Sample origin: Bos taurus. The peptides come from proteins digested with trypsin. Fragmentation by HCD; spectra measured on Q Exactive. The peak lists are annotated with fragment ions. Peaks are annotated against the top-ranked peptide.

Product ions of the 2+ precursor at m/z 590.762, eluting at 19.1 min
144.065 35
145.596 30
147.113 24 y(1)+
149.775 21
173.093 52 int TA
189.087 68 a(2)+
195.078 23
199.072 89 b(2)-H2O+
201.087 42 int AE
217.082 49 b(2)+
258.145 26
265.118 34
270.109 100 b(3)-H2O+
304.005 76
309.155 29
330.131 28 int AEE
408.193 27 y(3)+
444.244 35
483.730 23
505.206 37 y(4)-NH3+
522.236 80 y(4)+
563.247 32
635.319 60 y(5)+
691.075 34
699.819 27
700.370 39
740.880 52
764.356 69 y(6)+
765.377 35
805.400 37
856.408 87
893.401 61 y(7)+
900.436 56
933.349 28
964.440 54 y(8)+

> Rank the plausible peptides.
- DTAEEINNM[Oxidation]K - 0.99

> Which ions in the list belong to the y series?
y1, y3, y4, y5, y6, y7 and y8.